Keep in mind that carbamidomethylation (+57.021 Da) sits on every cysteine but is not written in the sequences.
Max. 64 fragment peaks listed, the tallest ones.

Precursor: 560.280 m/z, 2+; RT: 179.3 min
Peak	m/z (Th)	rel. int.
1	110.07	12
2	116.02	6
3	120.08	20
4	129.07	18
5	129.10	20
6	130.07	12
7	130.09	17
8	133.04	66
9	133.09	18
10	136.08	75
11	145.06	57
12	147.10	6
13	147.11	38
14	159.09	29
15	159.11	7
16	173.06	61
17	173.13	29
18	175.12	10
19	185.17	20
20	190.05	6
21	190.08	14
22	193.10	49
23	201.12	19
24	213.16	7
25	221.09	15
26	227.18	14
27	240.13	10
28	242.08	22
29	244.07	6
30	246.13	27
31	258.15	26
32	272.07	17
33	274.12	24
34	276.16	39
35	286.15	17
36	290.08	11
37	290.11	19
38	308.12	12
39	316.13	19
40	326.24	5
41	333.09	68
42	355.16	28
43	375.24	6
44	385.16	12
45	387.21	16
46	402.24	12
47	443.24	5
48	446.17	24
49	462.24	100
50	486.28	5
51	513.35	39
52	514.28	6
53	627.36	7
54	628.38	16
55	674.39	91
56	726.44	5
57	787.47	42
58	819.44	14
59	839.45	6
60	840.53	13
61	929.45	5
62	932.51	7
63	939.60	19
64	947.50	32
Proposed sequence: (carb)-ECIIVWEK
Match confidence: secure
Share of listed intensity explained: 58%
Bond coverage: 6 of 7
Observed mass: 1118.545 Da
Assigned peaks: 129.10 -> y1-H2O+ | 130.09 -> y1-NH3+ | 133.04 -> imm. C(cam) | 145.06 -> a1+ | 147.11 -> y1+ | 159.09 -> imm. W | 173.06 -> b1+ | 185.17 -> internal IV-CO | 213.16 -> internal IV | 227.18 -> internal II | 246.13 -> internal CI-CO | 258.15 -> y2-H2O+ | 274.12 -> internal CI | 276.16 -> y2+ | 286.15 -> internal VW | 316.13 -> internal WE | 326.24 -> internal IIV | 333.09 -> b2+ | 387.21 -> internal CII | 446.17 -> b3+ | 462.24 -> y3+ | 486.28 -> internal CIIV | 674.39 -> y5+ | 787.47 -> y6+ | 947.50 -> y7+

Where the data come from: The sample was sourced from Homo sapiens. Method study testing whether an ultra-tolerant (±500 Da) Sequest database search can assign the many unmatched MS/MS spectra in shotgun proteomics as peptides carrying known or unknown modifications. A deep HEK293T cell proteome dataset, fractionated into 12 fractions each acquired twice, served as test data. Sample details: strain: HEK293T; material: cells; method: Q Exactive, data-dependent MS/MS. The digestion used trypsin. Method used for fragmentation: HCD.